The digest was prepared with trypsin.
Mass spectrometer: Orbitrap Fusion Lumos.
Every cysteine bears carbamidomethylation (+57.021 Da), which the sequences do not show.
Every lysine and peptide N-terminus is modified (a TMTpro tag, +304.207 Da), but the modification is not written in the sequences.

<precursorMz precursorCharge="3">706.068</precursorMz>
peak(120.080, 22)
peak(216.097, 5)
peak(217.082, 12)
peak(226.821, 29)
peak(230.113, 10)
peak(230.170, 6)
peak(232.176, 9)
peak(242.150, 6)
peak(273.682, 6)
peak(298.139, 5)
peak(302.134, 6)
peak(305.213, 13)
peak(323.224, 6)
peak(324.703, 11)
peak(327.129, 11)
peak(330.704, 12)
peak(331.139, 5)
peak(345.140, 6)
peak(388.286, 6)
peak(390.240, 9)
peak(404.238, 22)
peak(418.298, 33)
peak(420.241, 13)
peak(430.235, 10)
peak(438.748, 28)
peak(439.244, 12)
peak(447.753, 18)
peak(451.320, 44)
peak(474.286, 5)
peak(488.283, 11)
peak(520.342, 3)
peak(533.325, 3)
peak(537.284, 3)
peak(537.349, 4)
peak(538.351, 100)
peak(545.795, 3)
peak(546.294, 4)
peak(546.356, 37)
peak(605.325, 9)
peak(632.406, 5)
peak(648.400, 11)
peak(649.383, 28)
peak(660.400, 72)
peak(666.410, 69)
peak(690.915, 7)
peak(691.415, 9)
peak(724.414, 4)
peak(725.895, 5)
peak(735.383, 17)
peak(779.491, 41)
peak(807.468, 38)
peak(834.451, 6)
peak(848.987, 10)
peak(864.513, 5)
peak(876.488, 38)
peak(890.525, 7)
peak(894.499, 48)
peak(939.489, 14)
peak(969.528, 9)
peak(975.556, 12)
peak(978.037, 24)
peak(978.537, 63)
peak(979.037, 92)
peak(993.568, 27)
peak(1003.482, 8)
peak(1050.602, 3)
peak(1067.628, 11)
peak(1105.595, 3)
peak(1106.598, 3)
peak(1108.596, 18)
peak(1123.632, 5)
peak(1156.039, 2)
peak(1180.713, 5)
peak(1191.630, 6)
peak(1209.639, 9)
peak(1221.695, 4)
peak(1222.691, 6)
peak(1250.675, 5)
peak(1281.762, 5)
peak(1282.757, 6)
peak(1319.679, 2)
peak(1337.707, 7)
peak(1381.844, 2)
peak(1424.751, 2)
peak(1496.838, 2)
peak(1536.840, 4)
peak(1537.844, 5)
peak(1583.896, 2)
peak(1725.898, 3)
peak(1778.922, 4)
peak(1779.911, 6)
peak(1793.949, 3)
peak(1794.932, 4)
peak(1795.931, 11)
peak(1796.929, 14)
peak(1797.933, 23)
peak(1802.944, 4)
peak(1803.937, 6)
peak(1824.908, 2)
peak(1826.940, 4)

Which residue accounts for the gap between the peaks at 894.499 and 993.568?
Delta = 99.069; match: valine (V) (residue mass 99.068).

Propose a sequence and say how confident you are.
LQNFSVDTQLQSK - 0.99

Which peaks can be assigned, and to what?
{"120.080": "imm F", "216.097": "QS internal", "217.082": "DT internal", "230.113": "TQ internal", "242.150": "QL internal", "302.134": "SVD internal", "305.213": "cleaved tag", "324.703": "y3-H2O^2", "327.129": "DTQ-H2O internal", "345.140": "DTQ internal", "418.298": "b1", "451.320": "y1", "520.342": "y2-H2O", "538.351": "y2", "546.356": "b2", "632.406": "a3", "648.400": "y3-H2O", "649.383": "y3-NH3", "660.400": "b3", "666.410": "y3", "779.491": "y4", "807.468": "b4", "876.488": "b5-H2O", "890.525": "y5-NH3", "894.499": "b5", "975.556": "b6-H2O", "993.568": "b6", "1106.598": "y7-NH3", "1108.596": "b7", "1123.632": "y7", "1191.630": "b8-H2O", "1209.639": "b8", "1222.691": "y8", "1319.679": "b9-H2O", "1337.707": "b9"}
Another precursor seems to contribute: DLSDVTLGQFAGKR, 3+, precursor 705.74. Ions: b2 533.325, b4 735.383, b5 834.451, y7 1067.628, y8 1180.713, y9 1281.762